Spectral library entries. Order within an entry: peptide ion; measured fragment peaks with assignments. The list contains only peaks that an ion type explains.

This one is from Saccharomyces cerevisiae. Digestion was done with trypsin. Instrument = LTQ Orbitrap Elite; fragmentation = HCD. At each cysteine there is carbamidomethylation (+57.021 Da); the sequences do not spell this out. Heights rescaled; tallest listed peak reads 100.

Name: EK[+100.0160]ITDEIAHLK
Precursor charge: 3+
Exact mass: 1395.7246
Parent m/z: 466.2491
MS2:
- 130.0860/6 = y1-NH3
- 147.1133/11 = y1
- 187.1432/6 = internal-IT-CO
- 215.1397/11 = internal-IT
- 260.1974/20 = y2
- 291.1920/22 = y5++
- 322.1880/9 = internal-IAH
- 340.1497/42 = b2-H2O
- 346.7088/17 = y6-H2O++
- 355.7138/7 = y6++
- 358.1589/27 = b2
- 397.2560/19 = y3
- 413.2278/11 = y7++
- 453.2360/18 = b3-H2O
- 459.2086/7 = internal-ITDE
- 463.7508/40 = y8++
- 468.2931/100 = y4
- 471.2463/13 = b3
- 520.2917/46 = y9++
- 554.2877/11 = b4-H2O
- 581.3753/40 = y5
- 687.3243/19 = b5
- 710.4235/21 = y6
- 816.3654/24 = b6
- 825.4511/29 = y7
//
Confidence in the match: very strong, 99%

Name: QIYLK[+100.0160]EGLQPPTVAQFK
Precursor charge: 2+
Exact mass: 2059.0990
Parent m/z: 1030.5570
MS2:
- 214.1566/9 = a2
- 242.1503/14 = b2
- 342.2063/7 = internal-LK[+100.0160]
- 405.2154/17 = b3
- 493.2791/13 = y4
- 790.4620/9 = y7
- 887.4957/100 = y8
- 998.5471/12 = y9-NH3
- 1021.5643/25 = precursor-H2O++
- 1045.5624/20 = b8
- 1173.6345/25 = b9
- 1185.6670/30 = y11
- 1314.7178/23 = y12
- 1542.8363/23 = y13
//
Confidence in the match: very strong, 98%

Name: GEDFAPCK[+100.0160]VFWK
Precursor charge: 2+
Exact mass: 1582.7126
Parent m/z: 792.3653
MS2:
- 120.0806/5 = imm F
- 147.1126/5 = y1
- 159.0769/2 = a2
- 187.0713/5 = b2
- 219.1124/2 = internal-FA
- 235.1081/6 = internal-DF-CO
- 263.1029/6 = internal-DF
- 302.0988/21 = b3
- 333.1929/2 = y2
- 334.1398/4 = internal-DFA
- 421.1722/7 = a4
- 449.1682/3 = b4
- 480.2632/6 = y3
- 492.2085/13 = a5
- 502.1907/2 = b5-H2O
- 520.2054/16 = b5
- 532.7643/23 = y7++
- 568.2858/5 = y8++
- 579.3325/4 = y4
- 967.4753/2 = y6
- 1064.5232/100 = y7
- 1135.5634/23 = y8
- 1282.6499/5 = y9
//
Confidence in the match: very strong, 99%

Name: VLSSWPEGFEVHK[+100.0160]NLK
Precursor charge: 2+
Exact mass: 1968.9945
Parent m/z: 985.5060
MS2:
- 369.2130/10 = b4-H2O
- 374.2376/5 = y3
- 387.2231/5 = b4
- 545.3110/14 = a5
- 555.2944/10 = b5-H2O
- 573.3013/5 = b5
- 670.3572/8 = b6
- 699.3589/25 = y11++
- 739.4069/9 = y5
- 792.3942/11 = y12++
- 879.4345/13 = y14++
- 967.5076/5 = y7
- 976.4971/10 = precursor-H2O++
- 1171.6187/6 = y9
- 1397.7058/100 = y11
//
Confidence in the match: very strong, 98%